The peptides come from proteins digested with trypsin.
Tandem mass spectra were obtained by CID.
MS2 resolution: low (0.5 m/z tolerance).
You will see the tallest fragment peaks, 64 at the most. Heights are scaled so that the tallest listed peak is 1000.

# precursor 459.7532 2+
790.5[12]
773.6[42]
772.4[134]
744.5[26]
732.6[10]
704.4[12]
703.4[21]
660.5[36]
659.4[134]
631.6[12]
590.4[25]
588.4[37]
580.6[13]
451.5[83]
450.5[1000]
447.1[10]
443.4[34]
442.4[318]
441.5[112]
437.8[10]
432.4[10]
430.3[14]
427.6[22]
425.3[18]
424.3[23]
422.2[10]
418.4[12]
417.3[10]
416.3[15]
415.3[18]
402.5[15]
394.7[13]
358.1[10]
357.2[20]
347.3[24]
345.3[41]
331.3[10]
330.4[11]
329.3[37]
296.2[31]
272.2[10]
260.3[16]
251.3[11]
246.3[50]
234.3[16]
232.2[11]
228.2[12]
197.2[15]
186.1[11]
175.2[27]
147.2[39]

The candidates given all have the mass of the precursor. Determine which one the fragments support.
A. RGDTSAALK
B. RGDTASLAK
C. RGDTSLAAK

The answer is A. Count of matched b and y ions: 12 for A, 10 for B and 7 for C.

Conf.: probable
Peak assignments:
y1: 147.2
b3: 329.3
precursor-H2O++: 450.5
b6: 588.4
y6: 590.4
b7: 659.4
b7 isotope: 660.5
b8: 772.4
b8 isotope: 773.6